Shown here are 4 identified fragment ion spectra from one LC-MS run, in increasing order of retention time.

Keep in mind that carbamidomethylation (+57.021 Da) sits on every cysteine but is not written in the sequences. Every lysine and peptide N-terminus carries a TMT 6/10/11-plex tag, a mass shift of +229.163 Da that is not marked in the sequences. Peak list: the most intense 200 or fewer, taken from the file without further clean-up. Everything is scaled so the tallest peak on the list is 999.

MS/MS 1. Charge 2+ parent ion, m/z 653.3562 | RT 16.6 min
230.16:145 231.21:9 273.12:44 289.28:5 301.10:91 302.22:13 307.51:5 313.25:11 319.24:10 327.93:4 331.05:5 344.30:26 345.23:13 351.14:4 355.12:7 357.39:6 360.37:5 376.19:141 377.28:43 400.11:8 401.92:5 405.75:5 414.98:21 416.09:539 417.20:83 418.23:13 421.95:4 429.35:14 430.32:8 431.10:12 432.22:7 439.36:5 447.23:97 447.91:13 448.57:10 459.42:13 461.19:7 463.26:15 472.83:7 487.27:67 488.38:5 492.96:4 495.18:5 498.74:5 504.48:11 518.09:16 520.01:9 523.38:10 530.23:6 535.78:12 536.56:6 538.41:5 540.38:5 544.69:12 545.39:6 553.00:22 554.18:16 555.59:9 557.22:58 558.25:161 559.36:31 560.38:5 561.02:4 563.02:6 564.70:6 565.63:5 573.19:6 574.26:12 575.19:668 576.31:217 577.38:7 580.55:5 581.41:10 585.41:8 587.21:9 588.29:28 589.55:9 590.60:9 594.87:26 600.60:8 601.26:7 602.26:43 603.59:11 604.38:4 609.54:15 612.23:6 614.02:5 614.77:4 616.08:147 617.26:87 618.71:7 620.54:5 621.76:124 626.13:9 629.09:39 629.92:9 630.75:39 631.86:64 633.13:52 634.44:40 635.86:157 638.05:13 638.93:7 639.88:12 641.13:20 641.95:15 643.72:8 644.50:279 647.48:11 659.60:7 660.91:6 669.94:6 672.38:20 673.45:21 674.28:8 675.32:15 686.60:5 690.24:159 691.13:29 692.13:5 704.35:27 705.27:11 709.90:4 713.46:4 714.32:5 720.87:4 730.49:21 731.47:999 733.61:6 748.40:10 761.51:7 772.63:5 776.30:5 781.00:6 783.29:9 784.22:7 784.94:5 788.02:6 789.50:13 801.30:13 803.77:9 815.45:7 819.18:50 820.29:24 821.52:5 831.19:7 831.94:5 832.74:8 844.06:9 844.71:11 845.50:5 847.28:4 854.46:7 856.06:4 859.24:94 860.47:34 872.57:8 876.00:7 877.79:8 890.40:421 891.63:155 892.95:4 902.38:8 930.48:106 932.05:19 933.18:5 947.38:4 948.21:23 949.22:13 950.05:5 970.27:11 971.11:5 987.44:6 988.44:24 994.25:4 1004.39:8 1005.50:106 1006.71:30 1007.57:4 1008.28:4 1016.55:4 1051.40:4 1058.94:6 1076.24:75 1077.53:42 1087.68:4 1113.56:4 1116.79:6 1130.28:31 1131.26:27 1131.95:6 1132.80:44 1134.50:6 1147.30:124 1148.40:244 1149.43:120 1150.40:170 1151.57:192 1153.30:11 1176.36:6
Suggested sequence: ADAEDQAK
ID confidence: near certain
PTMs: only the fixed ones; Monoisotopic mass: 1304.6978 Da; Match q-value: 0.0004; Protein's organism: Mus musculus
Fragment annotation: a1 (273.12), b1 (301.10), y1 (376.19), y1 isotope (377.28), b2 (416.09), b2 isotope (417.20), y2 (447.23), b3 (487.27), b3 isotope (488.38), y3-H2O (557.22), y3-NH3 (558.25), y3-NH3 isotope (559.36), y3 (575.19), y3 isotope (576.31), a4 (588.29), b4 (616.08), prec-H2O 2+ (644.50), y4-H2O (672.38), y4 (690.24), y4 isotope (691.13), b5 (731.47), b6 (859.24), y6 (890.40), b7 (930.48), y7-NH3 (988.44), y7 (1005.50)

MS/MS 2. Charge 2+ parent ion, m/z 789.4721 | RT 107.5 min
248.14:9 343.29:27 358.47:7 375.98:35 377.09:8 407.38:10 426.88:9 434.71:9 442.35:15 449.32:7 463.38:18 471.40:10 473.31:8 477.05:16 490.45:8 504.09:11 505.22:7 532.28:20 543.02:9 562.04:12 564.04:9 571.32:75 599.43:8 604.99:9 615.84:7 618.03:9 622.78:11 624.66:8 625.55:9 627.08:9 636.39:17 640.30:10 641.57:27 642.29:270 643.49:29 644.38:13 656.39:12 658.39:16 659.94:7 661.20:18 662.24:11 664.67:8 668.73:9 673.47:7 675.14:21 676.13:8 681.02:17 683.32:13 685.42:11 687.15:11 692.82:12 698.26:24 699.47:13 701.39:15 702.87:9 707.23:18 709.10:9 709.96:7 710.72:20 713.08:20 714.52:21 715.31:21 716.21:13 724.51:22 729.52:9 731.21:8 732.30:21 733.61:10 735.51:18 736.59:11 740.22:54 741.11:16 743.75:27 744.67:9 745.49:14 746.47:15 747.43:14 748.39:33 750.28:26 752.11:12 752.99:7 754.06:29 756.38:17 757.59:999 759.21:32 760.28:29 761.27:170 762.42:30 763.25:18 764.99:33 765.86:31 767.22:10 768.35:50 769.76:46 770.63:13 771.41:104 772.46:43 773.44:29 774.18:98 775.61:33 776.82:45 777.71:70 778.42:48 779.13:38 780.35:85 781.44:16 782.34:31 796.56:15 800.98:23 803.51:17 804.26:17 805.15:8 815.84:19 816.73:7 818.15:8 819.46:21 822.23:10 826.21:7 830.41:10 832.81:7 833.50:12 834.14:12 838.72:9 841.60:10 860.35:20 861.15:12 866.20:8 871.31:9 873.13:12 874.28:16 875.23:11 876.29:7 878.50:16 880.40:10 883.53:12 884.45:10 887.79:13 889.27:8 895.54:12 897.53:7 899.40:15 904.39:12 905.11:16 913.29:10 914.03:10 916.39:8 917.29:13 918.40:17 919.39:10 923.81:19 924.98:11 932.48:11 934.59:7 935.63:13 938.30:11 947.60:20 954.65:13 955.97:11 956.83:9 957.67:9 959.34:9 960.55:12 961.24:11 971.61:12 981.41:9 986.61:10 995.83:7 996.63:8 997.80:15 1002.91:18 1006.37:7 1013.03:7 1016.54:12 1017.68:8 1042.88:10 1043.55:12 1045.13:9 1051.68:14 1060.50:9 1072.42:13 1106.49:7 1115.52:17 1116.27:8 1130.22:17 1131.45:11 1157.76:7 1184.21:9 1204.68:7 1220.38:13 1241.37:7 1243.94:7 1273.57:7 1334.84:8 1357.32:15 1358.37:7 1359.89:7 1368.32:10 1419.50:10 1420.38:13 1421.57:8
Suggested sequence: QLM[Oxidation]ADLVVSK
ID confidence: very likely
PTMs: oxidation on M3; Monoisotopic mass: 1576.9264 Da; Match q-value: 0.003
Fragment annotation: y5-NH3 (757.59), y5 (774.18), prec-H2O 2+ (780.35)

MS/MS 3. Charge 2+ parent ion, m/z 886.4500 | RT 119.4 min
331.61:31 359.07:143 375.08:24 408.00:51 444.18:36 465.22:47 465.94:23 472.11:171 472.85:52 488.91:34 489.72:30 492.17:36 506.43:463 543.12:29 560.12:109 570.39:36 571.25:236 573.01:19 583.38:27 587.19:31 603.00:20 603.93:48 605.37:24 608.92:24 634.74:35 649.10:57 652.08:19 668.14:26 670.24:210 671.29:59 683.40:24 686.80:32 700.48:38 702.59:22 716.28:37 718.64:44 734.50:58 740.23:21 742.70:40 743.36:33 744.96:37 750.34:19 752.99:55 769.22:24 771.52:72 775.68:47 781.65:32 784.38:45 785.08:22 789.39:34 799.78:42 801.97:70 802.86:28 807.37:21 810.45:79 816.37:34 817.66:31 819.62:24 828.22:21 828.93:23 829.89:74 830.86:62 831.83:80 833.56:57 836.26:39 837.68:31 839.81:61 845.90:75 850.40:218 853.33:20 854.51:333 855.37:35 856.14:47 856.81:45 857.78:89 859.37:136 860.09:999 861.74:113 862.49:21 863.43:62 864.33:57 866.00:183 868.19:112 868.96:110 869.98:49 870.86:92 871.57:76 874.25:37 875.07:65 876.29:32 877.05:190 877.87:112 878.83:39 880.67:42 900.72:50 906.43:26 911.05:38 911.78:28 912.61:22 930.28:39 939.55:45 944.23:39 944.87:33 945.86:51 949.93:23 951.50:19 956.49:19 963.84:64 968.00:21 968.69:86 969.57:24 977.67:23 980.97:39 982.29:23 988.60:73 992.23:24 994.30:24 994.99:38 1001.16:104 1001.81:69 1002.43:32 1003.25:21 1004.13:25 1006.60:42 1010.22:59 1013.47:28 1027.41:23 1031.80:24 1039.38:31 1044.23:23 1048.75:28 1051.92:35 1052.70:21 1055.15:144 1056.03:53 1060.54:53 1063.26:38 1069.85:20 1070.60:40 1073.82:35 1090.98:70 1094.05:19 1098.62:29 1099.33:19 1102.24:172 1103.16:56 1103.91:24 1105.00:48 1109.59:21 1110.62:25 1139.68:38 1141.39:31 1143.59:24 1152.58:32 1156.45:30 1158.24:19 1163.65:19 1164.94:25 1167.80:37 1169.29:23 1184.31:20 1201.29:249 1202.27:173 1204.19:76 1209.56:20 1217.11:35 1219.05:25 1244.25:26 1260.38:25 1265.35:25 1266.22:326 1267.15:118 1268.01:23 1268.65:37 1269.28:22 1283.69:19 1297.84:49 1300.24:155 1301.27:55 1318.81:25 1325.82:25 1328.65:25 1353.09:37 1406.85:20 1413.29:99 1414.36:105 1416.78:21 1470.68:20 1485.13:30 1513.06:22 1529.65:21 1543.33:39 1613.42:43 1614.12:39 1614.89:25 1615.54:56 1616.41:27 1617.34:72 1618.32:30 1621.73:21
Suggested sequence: ELVVTGCYDSMIR
ID confidence: near certain
PTMs: only the fixed ones; Monoisotopic mass: 1770.8847 Da; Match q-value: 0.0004
Fragment annotation: b1 (359.07), a2 (444.18), b2 (472.11), y4 (506.43), b3 (571.25), b4 (670.24), b4 isotope (671.29), b6 (828.22), prec-H2O 2+ (877.05), y7 (944.23), y8 (1001.16), y9 (1102.24), y9 isotope (1103.16), y10 (1201.29), y10 isotope (1202.27), b9 (1266.22), b9 isotope (1267.15), y11 (1300.24), y11 isotope (1301.27), y12 (1413.29), y12 isotope (1414.36)

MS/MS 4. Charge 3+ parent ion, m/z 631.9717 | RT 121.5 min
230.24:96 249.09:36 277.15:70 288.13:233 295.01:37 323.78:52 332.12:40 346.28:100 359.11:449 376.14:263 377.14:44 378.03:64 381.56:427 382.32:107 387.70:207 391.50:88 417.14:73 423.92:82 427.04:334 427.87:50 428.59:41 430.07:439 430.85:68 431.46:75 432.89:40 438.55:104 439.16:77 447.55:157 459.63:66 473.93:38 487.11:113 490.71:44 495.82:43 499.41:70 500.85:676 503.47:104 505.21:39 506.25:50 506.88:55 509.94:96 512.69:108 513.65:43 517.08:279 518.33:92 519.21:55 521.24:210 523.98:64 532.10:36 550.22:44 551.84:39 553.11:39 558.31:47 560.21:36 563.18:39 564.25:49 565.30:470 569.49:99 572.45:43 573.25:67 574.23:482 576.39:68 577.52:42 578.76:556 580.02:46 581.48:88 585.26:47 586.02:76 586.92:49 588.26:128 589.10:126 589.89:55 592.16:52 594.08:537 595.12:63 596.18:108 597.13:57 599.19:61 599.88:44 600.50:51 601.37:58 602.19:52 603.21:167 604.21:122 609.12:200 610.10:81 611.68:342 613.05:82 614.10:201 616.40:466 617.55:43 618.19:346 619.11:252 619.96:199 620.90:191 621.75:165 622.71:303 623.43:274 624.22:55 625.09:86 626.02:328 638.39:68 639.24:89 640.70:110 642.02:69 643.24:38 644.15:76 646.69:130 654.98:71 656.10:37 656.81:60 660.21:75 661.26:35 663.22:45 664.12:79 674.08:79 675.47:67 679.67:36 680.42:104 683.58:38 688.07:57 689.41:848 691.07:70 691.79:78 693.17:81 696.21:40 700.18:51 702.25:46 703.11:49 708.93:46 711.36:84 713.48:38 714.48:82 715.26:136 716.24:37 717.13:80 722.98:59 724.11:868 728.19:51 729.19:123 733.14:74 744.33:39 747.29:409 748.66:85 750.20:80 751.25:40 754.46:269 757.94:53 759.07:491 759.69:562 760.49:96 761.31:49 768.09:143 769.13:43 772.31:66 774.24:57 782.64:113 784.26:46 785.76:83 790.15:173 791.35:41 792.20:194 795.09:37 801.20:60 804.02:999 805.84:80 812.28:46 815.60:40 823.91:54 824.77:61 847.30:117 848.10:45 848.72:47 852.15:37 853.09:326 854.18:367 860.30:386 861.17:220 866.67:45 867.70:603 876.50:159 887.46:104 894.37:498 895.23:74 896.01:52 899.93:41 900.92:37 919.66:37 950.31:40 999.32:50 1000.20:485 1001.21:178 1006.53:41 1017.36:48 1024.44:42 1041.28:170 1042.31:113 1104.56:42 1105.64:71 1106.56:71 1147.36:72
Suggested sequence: DYNCAFFETSAALR
ID confidence: near certain
PTMs: only the fixed ones; Monoisotopic mass: 1892.8930 Da; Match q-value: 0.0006; Protein's organism: Mus musculus
Fragment annotation: y2 (288.13), y3 (359.11), y4 (430.07), y8 2+ (447.55), y5 (517.08), y9 2+ (521.24), b7-H2O 2+ (565.30), b7 2+ (574.23), a3 (594.08), y6 (618.19), prec-H2O 3+ (626.02), b9 2+ (689.41), y7 (747.29), b12 2+ (804.02), b5 (853.09), b13 2+ (860.30), y8 (894.37), y8 isotope (895.23), b6 (1000.20), b6 isotope (1001.21), b7 (1147.36)

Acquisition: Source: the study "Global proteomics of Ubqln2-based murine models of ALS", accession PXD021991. Species listed for the study: Homo sapiens and Mus musculus. Conditions of this sample: material: hippocampus; tmt channels: Ubqln2 knockout and wild type littermates mixed; method: TMT10-plex SPS-MS3, Orbitrap Fusion; fraction: 5. The protein sample was treated with trypsin for digestion. Fragment ions were generated by CID. Fragment masses are of low resolution, good to about 0.5 m/z.